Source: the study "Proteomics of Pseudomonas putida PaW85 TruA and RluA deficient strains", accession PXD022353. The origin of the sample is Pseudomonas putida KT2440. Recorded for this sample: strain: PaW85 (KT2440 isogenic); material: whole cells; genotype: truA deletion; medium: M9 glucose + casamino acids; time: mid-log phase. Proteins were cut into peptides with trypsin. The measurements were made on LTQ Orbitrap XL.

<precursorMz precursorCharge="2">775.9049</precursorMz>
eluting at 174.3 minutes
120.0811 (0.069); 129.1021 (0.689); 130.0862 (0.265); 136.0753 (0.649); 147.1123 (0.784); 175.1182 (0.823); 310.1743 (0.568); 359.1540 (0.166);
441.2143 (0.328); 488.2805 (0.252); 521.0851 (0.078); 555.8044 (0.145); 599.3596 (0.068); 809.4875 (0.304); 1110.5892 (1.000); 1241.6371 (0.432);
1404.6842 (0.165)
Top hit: LRELSPLWDMYK
Conf.: 90%
Mods: none
Calculated mass: 1549.7963 Da
Error: -0.7 ppm
Backbone bonds with an ion: 5 of 11
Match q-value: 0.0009
Protein match: Cysteine desulfurase IscS (iscS, Q88PK8)
Residues: 380-391
Organism: Pseudomonas putida
Observed mass: 1549.795 Da
Stretches of unproven order: L1-S5, P6-L7, W8-D9
Peak identities: 129.1021 is y1-18, 130.0862 is y1-17, 136.0753 is Y immonium, 147.1123 is y1, 310.1743 is y2, 441.2143 is y3, 555.8044 is b9^2, 599.3596 is b5, 809.4875 is b7, 1110.5892 is b9, 1241.6371 is b10, 1404.6842 is b11